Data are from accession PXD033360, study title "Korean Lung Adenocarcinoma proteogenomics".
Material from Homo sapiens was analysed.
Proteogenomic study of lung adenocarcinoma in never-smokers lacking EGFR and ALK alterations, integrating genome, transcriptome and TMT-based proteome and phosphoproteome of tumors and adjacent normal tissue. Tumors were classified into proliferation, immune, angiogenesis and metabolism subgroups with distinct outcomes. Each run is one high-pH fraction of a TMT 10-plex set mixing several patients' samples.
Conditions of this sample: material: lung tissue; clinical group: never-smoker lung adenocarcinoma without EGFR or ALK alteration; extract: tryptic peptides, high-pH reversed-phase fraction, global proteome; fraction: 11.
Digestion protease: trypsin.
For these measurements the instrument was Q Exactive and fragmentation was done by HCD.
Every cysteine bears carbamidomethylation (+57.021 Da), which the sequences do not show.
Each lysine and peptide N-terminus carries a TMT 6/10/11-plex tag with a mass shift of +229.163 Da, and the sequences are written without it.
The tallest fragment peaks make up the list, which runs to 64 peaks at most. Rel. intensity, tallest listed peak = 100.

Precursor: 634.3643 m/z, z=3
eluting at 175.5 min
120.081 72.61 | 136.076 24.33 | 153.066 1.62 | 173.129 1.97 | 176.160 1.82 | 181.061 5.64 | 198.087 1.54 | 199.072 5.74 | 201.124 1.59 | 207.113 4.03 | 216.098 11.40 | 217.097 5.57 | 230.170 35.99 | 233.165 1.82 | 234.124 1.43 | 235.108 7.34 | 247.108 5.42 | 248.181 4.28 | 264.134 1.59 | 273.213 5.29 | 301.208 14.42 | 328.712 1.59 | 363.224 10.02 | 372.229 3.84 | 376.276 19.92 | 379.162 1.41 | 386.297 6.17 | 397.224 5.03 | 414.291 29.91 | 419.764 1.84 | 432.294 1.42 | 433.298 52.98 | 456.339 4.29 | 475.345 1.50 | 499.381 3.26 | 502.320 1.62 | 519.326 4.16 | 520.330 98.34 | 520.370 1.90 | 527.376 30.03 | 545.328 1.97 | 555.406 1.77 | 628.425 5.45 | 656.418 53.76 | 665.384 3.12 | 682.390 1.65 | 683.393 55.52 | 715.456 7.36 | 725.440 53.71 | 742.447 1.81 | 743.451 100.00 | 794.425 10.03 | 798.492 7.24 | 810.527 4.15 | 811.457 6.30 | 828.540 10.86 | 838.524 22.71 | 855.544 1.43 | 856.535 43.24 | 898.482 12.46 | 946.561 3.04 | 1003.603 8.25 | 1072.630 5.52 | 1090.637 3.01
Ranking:
* AILESLFSQYSGK (confidence 99%)
Modifications: only the fixed ones | Elemental formula: C82[13C]8H143N17[15N]2O25 | Calculated mass: 1900.0712 Da | Precursor error: -0.0 ppm | Matched intensity: 91% | Cleavages seen: 12 of 12 | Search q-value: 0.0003 | From protein: Zinc finger ZZ-type and EF-hand domain-containing protein 1 (ZZEF1, O43149) | Protein's organism: Homo sapiens | Order taken from the database: none
Interpreted peaks:
743.451,b5
520.330,y3
120.081,immonium F
683.393,y4
656.418,b4
725.440,b5-H2O
433.298,y2
856.535,b6
230.170,whole tag
527.376,b3
414.291,b2
136.076,immonium Y
838.524,b6-H2O
376.276,y1
301.208,b1
898.482,y6
216.098,int(SQ)
828.540,a6
794.425,y5-NH3
1003.603,b7
715.456,a5
235.108,int(FS)
811.457,y5
386.297,a2
217.097,int(FS-H2O)
1072.630,b8-H2O
628.425,a4
273.213,a1
397.224,y5-H2O++
207.113,int(FS-CO)
499.381,a3
665.384,y4-H2O
1090.637,b8
173.129,int(SL-CO)
502.320,y3-H2O
201.124,int(SL)
198.087,int(SQ-H2O)
379.162,int(SQY)